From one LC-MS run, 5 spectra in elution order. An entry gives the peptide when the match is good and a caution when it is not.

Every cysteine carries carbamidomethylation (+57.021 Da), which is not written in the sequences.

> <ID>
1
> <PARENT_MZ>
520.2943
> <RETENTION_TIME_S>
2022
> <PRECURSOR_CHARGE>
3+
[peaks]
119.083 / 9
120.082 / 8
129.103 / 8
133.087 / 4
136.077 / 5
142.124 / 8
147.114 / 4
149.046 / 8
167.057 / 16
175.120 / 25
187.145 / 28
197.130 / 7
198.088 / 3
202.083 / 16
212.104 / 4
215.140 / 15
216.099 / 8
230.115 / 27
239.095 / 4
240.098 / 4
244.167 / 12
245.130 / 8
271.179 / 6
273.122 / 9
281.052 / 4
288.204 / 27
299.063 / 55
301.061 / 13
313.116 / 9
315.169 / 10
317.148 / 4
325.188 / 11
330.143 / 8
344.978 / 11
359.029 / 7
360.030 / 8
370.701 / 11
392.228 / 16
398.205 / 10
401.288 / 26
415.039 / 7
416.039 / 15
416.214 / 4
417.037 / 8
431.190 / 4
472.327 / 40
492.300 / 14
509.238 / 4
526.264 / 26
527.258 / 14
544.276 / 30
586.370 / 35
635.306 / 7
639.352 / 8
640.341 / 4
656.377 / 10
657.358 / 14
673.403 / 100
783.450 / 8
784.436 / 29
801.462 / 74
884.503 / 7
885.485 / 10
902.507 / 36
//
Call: DGKN[Deamidated]KITQSNAILR
Confidence: very high, 99%
Precursor error: +8.7 ppm | From protein: Glutathione S-transferase Mu 3 (GSTM3, P21266)
Labelled peaks:
y1 175.12
IT-CO internal 187.15
IT-H2O internal 197.13
QS-H2O internal 198.09
SN internal 202.08
TQ-H2O internal 212.10
IT internal 215.14
QS internal 216.10
TQ internal 230.12
y2-NH3 271.18
SNA internal 273.12
y2 288.20
TQS internal 317.15
QSN internal 330.14
b7-H2O 2+ 370.70
y7-H2O 2+ 392.23
y3 401.29
TQSN internal 431.19
y4 472.33
b5-H2O 526.26
b5 544.28
y5 586.37
b6-H2O 639.35
y6-NH3 656.38
b6 657.36
y6 673.40
y7-H2O 783.45
y7-NH3 784.44
y7 801.46
y8-H2O 884.50
y8-NH3 885.49
y8 902.51

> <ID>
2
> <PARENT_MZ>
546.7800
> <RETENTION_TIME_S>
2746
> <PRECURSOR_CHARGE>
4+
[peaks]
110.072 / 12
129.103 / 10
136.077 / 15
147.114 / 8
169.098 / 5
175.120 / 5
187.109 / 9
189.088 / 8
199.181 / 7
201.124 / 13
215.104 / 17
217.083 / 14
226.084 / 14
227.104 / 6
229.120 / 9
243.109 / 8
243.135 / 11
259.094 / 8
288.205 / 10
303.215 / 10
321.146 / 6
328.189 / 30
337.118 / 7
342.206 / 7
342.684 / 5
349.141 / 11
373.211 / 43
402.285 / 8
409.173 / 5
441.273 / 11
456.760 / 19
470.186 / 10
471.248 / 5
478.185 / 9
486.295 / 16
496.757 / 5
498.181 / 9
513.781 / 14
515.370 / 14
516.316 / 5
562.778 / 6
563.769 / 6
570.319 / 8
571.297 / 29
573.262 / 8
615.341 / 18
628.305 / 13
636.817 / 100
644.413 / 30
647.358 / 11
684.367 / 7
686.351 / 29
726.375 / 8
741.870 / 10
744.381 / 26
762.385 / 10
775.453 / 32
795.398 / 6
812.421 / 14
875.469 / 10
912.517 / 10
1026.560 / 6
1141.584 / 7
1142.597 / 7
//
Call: VDILENQVMDNHM[Oxidation]ELVRL
Confidence: low, 55%
Could also be: VDILENQVM[Oxidation]DNHMELVRL, very low, 35%
From protein: Glutathione S-transferase Mu 5 (GSTM5, P46439)
Labelled peaks for the leading candidate:
Imm-H 110.07
a2 187.11
b2 215.10
y2 288.21
b3 328.19
b4 441.27
y9-H2O 2+ 562.78
b5 570.32
y10-H2O 2+ 628.31
b6 684.37
y12-H2O 2+ 741.87
b7-NH3 795.40
b7 812.42

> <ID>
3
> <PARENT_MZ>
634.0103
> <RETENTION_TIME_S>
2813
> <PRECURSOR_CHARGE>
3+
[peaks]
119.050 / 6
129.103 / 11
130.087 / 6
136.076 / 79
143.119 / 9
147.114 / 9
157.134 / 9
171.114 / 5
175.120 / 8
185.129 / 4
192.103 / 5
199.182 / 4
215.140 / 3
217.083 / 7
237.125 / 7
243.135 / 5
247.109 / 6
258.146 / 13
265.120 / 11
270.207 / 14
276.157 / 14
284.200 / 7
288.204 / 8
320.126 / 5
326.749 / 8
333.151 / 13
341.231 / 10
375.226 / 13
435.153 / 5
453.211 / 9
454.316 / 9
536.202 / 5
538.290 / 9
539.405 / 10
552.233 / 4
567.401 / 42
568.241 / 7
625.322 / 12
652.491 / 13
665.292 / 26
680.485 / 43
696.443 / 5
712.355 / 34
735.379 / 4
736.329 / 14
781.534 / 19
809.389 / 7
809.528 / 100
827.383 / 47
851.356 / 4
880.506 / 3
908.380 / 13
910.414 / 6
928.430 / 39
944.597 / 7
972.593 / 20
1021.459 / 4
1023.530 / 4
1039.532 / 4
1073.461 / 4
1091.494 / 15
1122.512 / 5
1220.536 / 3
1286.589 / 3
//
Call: AIRLLLEYTDSSYVEK
Confidence: very high, 99%
Precursor error: +5.3 ppm | From protein: Glutathione S-transferase Mu 5 (GSTM5, P46439)
Labelled peaks:
y1-H2O 129.10
y1-NH3 130.09
Imm-Y 136.08
y1 147.11
a2 157.13
b2 185.13
LE-CO internal 215.14
TD internal 217.08
YT-CO internal 237.13
LE internal 243.14
YT-H2O internal 247.11
y2-H2O 258.15
YT internal 265.12
y2 276.16
b3 341.23
y3 375.23
b4 454.32
y4 538.29
a5 539.41
b5 567.40
y5 625.32
a6 652.49
b6 680.49
y6 712.36
a7 781.53
b7 809.53
y7 827.38
y8-H2O 910.41
y8 928.43
a8 944.60
b8 972.59
y9 1091.49
y10 1220.54

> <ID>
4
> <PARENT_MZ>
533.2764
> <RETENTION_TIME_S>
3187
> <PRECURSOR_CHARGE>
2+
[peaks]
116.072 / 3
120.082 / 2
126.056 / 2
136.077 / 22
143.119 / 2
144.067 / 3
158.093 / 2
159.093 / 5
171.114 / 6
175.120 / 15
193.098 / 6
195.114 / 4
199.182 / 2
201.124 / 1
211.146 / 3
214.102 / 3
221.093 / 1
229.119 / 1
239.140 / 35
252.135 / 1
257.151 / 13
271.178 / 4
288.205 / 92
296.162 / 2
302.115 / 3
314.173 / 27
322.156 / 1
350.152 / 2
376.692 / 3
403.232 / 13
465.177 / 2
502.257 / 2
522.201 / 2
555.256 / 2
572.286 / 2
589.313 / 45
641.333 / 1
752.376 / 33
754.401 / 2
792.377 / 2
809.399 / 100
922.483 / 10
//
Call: [Acetyl]-TLGYWDIR
Confidence: very high, 99%
Precursor error: +8.6 ppm
Labelled peaks:
a1 116.07
Imm-Y 136.08
LG-CO internal 143.12
b1 144.07
y1-NH3 158.09
Imm-W 159.09
LG internal 171.11
y1 175.12
GY-CO internal 193.10
DI-CO internal 201.12
GY internal 221.09
DI internal 229.12
b2-H2O 239.14
b2 257.15
y2-NH3 271.18
y2 288.21
b3-H2O 296.16
WD internal 302.12
b3 314.17
YW-CO internal 322.16
YW internal 350.15
y5 2+ 376.69
y3 403.23
YWD internal 465.18
GYWD internal 522.20
y4-NH3 572.29
y4 589.31
y5 752.38
y6-NH3 792.38
y6 809.40
y7 922.48

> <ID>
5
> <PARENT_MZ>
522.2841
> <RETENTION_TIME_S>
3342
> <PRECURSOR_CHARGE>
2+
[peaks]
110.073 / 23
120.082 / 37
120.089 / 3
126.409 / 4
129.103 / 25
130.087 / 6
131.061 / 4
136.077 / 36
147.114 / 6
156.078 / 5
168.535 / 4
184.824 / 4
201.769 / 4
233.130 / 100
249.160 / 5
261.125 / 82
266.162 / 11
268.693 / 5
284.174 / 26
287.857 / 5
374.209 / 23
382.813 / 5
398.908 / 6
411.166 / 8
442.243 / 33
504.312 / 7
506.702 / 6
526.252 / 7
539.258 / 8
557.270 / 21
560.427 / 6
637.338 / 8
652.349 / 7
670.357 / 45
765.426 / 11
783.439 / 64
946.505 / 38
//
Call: PYLIDGTHK
Confidence: very high, 99%
Precursor error: +8.5 ppm | From protein: Glutathione S-transferase Mu 2 (GSTM2, P28161)
Labelled peaks:
Imm-H 110.07
y1-H2O 129.10
y1-NH3 130.09
Imm-Y 136.08
y1 147.11
a2 233.13
b2 261.13
y2-H2O 266.16
y2 284.17
b3 374.21
DGTH internal 411.17
y4 442.24
y5-H2O 539.26
y5 557.27
y6-H2O 652.35
y6 670.36
y7-H2O 765.43
y7 783.44
y8 946.51

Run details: The sample derives from Homo sapiens. The spectra were recorded with HCD fragmentation.